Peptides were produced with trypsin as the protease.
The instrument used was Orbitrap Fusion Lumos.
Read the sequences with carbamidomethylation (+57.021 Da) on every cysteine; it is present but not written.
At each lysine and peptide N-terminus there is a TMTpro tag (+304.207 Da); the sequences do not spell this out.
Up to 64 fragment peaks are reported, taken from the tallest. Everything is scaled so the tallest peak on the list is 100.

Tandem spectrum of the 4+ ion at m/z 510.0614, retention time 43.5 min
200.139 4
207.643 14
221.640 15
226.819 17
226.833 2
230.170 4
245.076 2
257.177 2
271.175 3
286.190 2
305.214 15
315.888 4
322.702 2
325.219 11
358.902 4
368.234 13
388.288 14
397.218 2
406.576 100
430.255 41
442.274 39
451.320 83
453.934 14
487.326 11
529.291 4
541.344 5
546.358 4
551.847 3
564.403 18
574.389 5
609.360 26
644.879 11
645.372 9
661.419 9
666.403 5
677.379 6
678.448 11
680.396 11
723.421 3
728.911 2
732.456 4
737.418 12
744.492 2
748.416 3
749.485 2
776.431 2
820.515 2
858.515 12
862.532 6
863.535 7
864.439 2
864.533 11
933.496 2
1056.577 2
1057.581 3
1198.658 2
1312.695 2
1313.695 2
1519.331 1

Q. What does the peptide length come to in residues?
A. It has 10 residues.

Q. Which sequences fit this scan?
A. HVKEN[Deamidated]AANIK (0.99)

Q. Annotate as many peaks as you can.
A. 451.320 y1 +K, 564.403 y2 +I, 678.448 y3 +N, 749.485 y4 +A, 820.515 y5 +A, 442.274 b1 +H, 221.640 b1²⁺, 541.344 b2 +V, 271.175 b2²⁺, 487.326 b3²⁺ +K, 325.219 b3³⁺, 551.847 b4²⁺ +E, 368.234 b4³⁺, 609.360 b5²⁺ +N[Deamidated], 406.576 b5³⁺, 644.879 b6²⁺ +A, 430.255 b6³⁺, 680.396 b7²⁺ +A, 453.934 b7³⁺, 737.418 b8²⁺ +N, 661.419 y3-NH3, 732.456 y4-NH3, 728.911 b8-NH3²⁺, 245.076 internal EN[Deamidated], 677.379 internal KEN[Deamidated], 748.416 internal KEN[Deamidated]A, 305.214 intact tag

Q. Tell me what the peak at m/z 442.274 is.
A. m/z 442.274, ion b1, the first residue (H), charge 1+.

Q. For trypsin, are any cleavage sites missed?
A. Yes, 1; the enzyme did not cut after K3.

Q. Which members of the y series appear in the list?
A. y1, y2, y3, y4 and y5.

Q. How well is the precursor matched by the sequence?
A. By calculation the m/z is 510.0623, which means an error of -1.7 ppm.